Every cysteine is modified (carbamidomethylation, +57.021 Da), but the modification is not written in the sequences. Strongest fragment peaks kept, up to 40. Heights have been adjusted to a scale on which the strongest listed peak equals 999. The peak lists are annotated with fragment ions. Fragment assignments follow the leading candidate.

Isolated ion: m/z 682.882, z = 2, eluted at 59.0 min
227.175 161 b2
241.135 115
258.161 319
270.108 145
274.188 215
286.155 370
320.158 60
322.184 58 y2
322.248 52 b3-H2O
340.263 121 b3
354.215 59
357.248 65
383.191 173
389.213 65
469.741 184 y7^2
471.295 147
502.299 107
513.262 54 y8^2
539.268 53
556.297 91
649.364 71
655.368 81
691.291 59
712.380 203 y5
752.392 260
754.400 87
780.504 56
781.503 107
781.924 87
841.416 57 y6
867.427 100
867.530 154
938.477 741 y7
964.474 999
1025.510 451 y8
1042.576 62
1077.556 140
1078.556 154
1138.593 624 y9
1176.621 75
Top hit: LILSPENYLFR (0.99)
Theoretical neutral mass: 1363.7500 Da
Share of listed intensity explained: 38%
Probably co-isolated: WVLPDSYLDVR, charge 2, m/z 681.86; its peaks: y2 274.19, b2 286.16, y3 389.21, y4 502.30, y6 752.39, y7 867.43, y8 964.47, y9 1077.56

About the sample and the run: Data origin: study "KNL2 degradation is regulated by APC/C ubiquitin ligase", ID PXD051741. Species sampled: Arabidopsis thaliana. Conditions of this sample: extract: IgG bead affinity purification, in-gel tryptic digest. Protease used: trypsin. Tandem mass spectra were obtained on maXis.